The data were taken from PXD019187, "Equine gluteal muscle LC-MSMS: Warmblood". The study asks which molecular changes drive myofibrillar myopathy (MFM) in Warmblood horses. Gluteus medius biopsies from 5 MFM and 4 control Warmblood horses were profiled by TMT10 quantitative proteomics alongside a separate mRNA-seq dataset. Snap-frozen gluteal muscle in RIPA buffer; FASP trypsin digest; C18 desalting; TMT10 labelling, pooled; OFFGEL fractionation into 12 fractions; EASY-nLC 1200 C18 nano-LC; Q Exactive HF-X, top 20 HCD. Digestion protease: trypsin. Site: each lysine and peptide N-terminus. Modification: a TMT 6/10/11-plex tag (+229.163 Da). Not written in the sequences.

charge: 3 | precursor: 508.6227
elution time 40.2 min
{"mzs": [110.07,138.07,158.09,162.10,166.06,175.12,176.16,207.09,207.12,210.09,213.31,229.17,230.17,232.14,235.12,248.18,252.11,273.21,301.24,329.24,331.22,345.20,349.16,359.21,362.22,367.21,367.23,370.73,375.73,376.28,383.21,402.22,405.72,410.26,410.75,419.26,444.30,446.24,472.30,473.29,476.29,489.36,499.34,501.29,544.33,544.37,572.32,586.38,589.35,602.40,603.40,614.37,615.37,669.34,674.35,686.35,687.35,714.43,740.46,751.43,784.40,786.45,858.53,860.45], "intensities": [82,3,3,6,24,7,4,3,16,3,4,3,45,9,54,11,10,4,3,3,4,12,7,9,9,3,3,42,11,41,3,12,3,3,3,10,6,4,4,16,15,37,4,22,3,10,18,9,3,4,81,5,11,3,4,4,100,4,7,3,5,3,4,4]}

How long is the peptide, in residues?
10 residues long.

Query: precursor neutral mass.
The calculation (m/z − 1.00728) × 3 returns 1522.846 Da.

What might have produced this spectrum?
DGVADPHNLK (near certain, 99%)

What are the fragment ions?
* 376.28 = y1 +K
* 489.36 = y2 +L
* 603.40 = y3 +N
* 740.46 = y4 +H
* 370.73 = y4++
* 419.26 = y5++ +P
* 345.20 = b1 +D
* 402.22 = b2 +G
* 501.29 = b3 +V
* 572.32 = b4 +A
* 687.35 = b5 +D
* 784.40 = b6 +P
* 586.38 = y3-NH3
* 362.22 = y4-NH3++
* 410.75 = y5-NH3++
* 669.34 = b5-H2O
* 473.29 = a3
* 544.33 = a4
* 207.12 = int(PH-CO)
* 235.12 = int(PH)
* 252.11 = int(HN)
* 349.16 = int(PHN)
* 110.07 = Imm-H
* 230.17 = tag ion

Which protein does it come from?
Fumarylacetoacetate hydrolase domain containing 2A (FAHD2A, A0A5F5PJB5), residues 224 to 233.